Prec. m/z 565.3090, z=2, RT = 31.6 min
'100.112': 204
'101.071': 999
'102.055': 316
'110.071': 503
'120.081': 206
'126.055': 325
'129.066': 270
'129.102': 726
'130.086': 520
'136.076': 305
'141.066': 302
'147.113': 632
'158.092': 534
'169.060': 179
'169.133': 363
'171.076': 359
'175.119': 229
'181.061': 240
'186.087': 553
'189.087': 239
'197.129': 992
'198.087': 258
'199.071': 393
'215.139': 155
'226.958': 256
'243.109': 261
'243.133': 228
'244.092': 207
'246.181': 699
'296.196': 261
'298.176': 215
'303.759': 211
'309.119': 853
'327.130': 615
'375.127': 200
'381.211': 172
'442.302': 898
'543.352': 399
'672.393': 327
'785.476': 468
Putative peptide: ESQLETPVVK
Conf.: 0.99
Calculated monoisotopic mass: 1128.6027 Da
Precursor mass error: +0.7 ppm
Intensity explained: 48%
Bonds covered: 6 of 9
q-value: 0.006
From protein: Ubiquitin fusion degradation protein 1 homolog (Ufd1, Q9VTF9)
Position in protein: 247-256
Species: Drosophila melanogaster
Residues whose order the peaks leave open: E1-Q3, P7-V8
Annotated peaks:
* 101.071 = imm. Q
* 102.055 = a1
* 129.102 = y1-H2O
* 130.086 = y1-NH3
* 147.113 = y1
* 189.087 = a2
* 199.071 = b2-H2O
* 246.181 = y2
* 296.196 = int PVV
* 298.176 = int TPV
* 327.130 = b3-H2O
* 442.302 = y4
* 543.352 = y5
* 672.393 = y6
* 785.476 = y7

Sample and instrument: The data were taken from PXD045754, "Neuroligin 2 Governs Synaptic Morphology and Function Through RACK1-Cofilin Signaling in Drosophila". Sample from Drosophila melanogaster. The study asks how Drosophila Neuroligin 2 (DNlg2) controls F-actin assembly at the neuromuscular junction. Mass spectrometry was used to find DNlg2-interacting proteins. One experiment used GFP-Trap pull-down of EGFP-tagged DNlg2 against a GFP-only control. The other used GST pull-downs of the extracellular and intracellular DNlg2 fragments incubated with adult fly head lysate. The sample: extract: affinity pull-down. Proteolytic enzyme: trypsin. Measured on Q Exactive (HCD).